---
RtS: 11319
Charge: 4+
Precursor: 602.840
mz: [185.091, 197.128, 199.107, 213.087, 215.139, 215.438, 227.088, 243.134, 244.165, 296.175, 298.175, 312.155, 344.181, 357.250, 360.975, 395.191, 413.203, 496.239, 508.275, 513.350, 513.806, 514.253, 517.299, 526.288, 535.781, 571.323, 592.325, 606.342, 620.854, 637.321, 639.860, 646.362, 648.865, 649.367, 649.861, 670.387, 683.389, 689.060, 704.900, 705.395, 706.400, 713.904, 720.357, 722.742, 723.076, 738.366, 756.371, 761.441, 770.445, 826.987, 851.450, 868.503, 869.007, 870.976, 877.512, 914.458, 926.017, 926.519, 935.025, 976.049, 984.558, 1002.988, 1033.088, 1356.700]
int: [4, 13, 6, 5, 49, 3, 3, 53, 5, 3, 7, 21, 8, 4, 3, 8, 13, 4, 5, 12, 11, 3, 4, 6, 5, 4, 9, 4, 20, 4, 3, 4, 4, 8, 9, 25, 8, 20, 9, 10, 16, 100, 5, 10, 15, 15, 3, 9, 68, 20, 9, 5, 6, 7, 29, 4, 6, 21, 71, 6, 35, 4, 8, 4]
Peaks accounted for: 244.165 [y2+ +PK] | 357.250 [y3+ +I] | 513.350 [y4+ +R] | 513.806 [y8++] | 571.323 [y9++ +D] | 620.854 [y10++ +V] | 670.387 [y11++ +V] | 713.904 [y12++ +S] | 770.445 [y13++ +L] | 826.987 [y14++ +L] | 877.512 [y15++ +T] | 935.025 [y16++ +D] | 984.558 [y17++ +V] | 1033.088 [y18++ +P] | 689.060 [y18+++] | 722.742 [y19+++ +T] | 243.134 [b2+ +LE] | 344.181 [b3+ +T] | 756.371 [b7+] | 704.900 [y12-H2O++] | 705.395 [y12-NH3++] | 761.441 [y13-H2O++] | 868.503 [y15-H2O++] | 869.007 [y15-NH3++] | 926.017 [y16-H2O++] | 926.519 [y16-NH3++] | 976.049 [y17-NH3++] | 637.321 [b6-H2O+] | 738.366 [b7-H2O+] | 851.450 [b8-H2O+] | 215.139 [a2+] | 197.128 [internal PV] | 199.107 [internal TP] | 298.175 [internal TPV] | 312.155 [internal PVD] | 413.203 [internal TPVD] | 526.288 [internal PVDTL] | 723.076 [y19+++ iso1]
Match: LETPVDTLLSVVDREIDRIPK (confidence 0.99)
PTMs: none; Chemical formula: C106H182N28O35; Theoretical neutral mass: 2407.3322 Da; Explained intensity: 84%; Protein: Probable chaperone protein ClpB 2 (clpB2, Q8KA87); Protein positions: 55-75; Organism: Chlorobaculum tepidum; Order taken from the database: L1-E2, R14-D17, P20-K21

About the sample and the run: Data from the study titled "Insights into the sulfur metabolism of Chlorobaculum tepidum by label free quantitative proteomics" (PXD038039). Sample origin: Chlorobaculum tepidum TLS. Sample details: material: whole cell lysate; time: 40 hours post incubation. Protease used: trypsin. The data were collected using HCD fragmentation.